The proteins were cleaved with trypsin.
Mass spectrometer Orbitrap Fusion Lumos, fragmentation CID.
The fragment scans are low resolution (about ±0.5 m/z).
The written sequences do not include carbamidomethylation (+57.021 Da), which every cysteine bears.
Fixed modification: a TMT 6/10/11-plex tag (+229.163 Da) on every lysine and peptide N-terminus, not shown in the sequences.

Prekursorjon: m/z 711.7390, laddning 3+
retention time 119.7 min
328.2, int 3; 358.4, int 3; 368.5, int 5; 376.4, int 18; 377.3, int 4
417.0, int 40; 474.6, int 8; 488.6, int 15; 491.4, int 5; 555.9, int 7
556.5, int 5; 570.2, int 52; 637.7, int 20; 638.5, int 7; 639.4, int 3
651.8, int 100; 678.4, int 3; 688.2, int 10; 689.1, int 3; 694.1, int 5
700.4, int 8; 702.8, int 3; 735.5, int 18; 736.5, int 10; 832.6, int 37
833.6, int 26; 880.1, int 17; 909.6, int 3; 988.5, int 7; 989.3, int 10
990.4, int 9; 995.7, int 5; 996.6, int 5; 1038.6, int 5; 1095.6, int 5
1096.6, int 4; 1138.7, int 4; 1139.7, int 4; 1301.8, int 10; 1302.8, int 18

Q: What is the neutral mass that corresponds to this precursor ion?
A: 2132.195 Da, calculated as (m/z − 1.00728) × 3.

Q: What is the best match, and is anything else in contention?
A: KQPYYYPPFDK
Assignment confidence: 99%

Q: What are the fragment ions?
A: b(6)++ (651.8), b(5)++ (570.2), y(5)++ (417.0), y(5) (832.6), y(5) isotope (833.6), y(4) (735.5), y(1) (376.4), b(4)++ (488.6), y(4) isotope (736.5), b(6) (1301.8), y(4)++ (368.5), y(2) (491.4), y(6) (995.7), b(5) (1138.7), y(1) isotope (377.3)